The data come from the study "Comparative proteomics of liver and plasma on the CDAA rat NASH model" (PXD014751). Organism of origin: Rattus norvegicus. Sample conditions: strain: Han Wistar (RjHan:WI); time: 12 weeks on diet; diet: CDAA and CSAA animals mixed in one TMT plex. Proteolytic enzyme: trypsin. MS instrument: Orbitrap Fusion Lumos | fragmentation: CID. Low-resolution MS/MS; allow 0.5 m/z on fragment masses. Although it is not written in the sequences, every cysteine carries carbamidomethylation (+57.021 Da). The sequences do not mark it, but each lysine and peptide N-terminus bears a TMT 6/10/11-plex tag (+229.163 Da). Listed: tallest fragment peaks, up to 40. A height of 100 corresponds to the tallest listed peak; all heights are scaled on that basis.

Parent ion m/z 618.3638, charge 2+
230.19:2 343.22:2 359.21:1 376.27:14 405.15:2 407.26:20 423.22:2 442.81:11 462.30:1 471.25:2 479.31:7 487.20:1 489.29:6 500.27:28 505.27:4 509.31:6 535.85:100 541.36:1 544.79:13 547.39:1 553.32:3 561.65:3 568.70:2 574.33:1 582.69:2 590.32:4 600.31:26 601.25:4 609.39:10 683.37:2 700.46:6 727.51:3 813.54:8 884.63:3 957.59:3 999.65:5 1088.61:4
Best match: LPIFIADAF [99%]
Modified residues: only the fixed ones
Formula: C59[13C]4H95N10[15N]O14
Theoretical neutral mass: 1234.7165 Da
Precursor error: -2.8 ppm
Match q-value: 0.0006
Specificity: one end was not made by the enzyme
Stretches of unproven order: P2-I3, A8-F9
Interpreted peaks:
ion	m/z
b1	343.22
y4-H2O	405.15
b3	553.32
precursor-H2O++	609.39
y6	683.37
b4	700.46
b5	813.54
b6	884.63
b7	999.65